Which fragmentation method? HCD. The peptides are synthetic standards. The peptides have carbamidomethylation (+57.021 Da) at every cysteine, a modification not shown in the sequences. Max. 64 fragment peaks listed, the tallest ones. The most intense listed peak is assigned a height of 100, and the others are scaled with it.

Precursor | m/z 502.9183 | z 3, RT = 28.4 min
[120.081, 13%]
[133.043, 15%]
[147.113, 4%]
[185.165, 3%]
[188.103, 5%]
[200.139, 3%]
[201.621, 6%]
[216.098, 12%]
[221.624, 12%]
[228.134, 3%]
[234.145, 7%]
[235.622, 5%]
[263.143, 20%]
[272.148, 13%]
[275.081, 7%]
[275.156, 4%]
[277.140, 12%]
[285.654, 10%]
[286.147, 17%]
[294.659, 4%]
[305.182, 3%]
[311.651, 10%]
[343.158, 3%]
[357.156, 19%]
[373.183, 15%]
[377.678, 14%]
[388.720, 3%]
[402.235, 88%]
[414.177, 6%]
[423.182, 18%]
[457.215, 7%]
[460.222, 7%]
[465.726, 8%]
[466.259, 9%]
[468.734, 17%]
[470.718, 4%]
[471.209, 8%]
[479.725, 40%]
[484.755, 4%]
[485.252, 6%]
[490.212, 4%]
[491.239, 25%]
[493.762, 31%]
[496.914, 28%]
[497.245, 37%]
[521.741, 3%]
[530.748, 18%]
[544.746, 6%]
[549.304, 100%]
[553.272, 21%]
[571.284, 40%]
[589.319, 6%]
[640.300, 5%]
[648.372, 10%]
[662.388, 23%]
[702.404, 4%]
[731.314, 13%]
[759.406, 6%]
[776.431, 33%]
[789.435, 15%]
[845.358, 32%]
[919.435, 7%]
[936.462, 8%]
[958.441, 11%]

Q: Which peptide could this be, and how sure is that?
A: RESPTCNLFPASK
Assignment confidence: 0.99

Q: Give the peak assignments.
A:
120.081 immonium F
133.043 immonium C(cam)
147.113 y_1
200.139 int(NL-CO)
201.621 y_4^2
228.134 int(NL)
234.145 y_2
235.622 b_4^2
275.081 int(CN)
275.156 y_5^2
277.140 b_5-H2O^2
305.182 y_3
357.156 b_6-H2O^2
373.183 b_3
388.720 y_7^2
402.235 y_4
414.177 b_7-H2O^2
423.182 b_7^2
460.222 y_8-NH3^2
468.734 y_8^2
470.718 b_8-H2O^2
471.209 b_8-NH3^2
479.725 b_8^2
496.914 prec-H2O^3
497.245 prec-NH3^3
544.746 b_9-NH3^2
549.304 y_5
553.272 b_5-H2O
571.284 b_5
662.388 y_6
731.314 b_6
759.406 y_7-NH3
776.431 y_7
845.358 b_7
919.435 y_8-NH3
936.462 y_8
958.441 b_8

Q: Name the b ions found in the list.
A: b3, b4, b5, b6, b7 and b8.

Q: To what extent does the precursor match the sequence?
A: The m/z calculates to 502.9172, so the error is +2.3 ppm.